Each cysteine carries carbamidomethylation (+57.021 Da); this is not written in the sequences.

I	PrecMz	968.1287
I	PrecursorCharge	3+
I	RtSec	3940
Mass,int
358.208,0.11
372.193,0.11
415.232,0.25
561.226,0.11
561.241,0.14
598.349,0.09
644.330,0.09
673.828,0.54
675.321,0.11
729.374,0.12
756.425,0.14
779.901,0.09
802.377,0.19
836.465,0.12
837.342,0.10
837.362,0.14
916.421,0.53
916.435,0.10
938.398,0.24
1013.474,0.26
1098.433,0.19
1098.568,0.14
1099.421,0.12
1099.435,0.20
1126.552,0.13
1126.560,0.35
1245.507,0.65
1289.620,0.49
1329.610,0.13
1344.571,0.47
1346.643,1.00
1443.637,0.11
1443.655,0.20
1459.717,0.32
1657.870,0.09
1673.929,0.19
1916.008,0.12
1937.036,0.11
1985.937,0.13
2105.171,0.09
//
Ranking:
- VQM[+15.9949]DAIQNPLYGLVVFCTDCFGPNK	99%
Molecular formula: C128H196N32O39S3
Monoisotopic mass: 2901.3500 Da
Precursor error: +4.9 ppm
Cleavages seen: 15 of 24
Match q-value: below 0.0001
Species: Chryseobacterium nematophagum
Measured neutral mass: 2901.364 Da
Residues the ladder does not order: V1-A5, I6-Q7, D19-F21, P23-K25
Peak annotations:
358.208: y3
415.232: y4
561.241: b5
802.377: b7
837.362: y7
916.421: b8
938.398: y8
1013.474: b9
1098.433: y9
1098.568: a10
1099.435: y9 isotope
1126.552: b10
1245.507: y10
1289.620: b11
1329.610: b12-NH3
1344.571: y11
1346.643: b12
1443.637: y12
1459.717: b13
1657.870: b15

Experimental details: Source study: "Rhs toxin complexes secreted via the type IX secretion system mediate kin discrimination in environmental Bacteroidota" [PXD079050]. This sample is of Chryseobacterium nematophagum origin. The proteins had been digested by trypsin. Spectrometer: timsTOF HT.